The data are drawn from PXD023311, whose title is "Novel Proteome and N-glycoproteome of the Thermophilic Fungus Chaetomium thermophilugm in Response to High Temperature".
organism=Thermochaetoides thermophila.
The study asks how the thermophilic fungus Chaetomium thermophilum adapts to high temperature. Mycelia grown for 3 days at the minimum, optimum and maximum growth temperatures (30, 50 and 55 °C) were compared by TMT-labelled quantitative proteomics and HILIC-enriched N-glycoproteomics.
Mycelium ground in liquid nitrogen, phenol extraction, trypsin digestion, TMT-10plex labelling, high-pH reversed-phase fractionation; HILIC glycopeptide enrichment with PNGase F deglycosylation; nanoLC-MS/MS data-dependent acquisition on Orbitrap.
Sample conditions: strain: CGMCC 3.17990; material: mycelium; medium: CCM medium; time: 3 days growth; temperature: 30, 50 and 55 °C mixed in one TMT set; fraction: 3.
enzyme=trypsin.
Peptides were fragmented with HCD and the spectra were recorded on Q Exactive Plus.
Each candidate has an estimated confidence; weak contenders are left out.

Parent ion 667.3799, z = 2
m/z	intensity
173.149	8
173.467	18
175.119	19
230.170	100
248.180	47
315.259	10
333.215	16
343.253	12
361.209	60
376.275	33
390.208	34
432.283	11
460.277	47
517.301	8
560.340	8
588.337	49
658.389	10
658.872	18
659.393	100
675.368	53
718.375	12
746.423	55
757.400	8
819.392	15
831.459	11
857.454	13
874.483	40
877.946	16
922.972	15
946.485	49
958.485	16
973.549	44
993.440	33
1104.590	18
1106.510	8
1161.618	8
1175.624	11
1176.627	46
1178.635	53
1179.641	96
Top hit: [TMT6plex]-MVQSPGEK[TMT6plex]
Confidence in the match: almost certain
Modifications: a TMT 6/10/11-plex tag on the N-terminus and a TMT 6/10/11-plex tag on K8; Chemical formula: C52[13C]8H102N12[15N]2O17S; Calculated mass: 1332.7477 Da; Intensity explained: 54%; Cleavages seen: 5 of 7; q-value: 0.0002; Protein match: Inosine/uridine-preferring nucleoside hydrolase domain-containing protein (CTHT_0060110, G0SEY2); Location: 415-422; Stretches of unproven order: P5-E7
Assignments: whole tag 230.170; a1 333.215; b1 361.209; y1 376.275; a2 432.283; b2 460.277; a3 560.340; b3 588.337; parent-NH3^2 658.872; y4 659.393; b4 675.368; y5 746.423; y6-NH3 857.454; y6 874.483; b7 958.485; y7 973.549